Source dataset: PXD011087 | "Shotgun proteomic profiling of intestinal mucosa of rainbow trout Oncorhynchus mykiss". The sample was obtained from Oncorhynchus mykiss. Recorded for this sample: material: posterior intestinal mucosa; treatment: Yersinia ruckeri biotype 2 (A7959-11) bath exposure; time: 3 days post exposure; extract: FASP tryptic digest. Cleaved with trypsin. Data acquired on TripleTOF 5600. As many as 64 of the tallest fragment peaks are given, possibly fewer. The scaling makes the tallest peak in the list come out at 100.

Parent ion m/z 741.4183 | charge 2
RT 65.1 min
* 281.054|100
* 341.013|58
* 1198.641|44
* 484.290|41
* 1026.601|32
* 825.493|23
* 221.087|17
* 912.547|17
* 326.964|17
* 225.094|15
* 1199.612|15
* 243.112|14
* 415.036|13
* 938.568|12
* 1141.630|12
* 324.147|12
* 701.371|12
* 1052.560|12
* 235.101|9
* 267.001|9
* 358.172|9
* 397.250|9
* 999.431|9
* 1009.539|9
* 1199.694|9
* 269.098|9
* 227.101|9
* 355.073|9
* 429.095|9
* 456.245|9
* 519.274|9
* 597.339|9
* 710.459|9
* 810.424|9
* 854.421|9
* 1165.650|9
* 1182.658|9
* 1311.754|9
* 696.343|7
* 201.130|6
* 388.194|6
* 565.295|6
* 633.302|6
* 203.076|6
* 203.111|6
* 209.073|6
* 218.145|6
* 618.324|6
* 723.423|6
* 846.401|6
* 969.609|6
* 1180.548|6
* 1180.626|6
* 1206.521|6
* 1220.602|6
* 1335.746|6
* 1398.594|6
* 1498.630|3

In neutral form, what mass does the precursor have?
1480.822 Da, from (m/z − 1.00728) × 2.

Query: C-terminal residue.
The residue is lysine (K).

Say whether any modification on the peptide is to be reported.
Modifications to report: none.

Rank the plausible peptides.
GLLGDGGTTLLSHLK, probability 99%

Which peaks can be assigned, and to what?
397.250 (y3), 484.290 (y4), 710.459 (y6), 912.547 (y8), 1026.601 (y10), 1141.630 (y11), 1198.641 (y12), 456.245 (b5), 1335.746 (b14), 1180.626 (y12-H2O)

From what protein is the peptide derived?
Fatty-acid amide hydrolase 1 (LOC110538411, A0A8C7NHQ6), residues 410 to 424 (other genes whose proteins hold it: 1).

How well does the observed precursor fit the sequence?
The theoretical m/z is 741.4197, which gives an error of -2.0 ppm.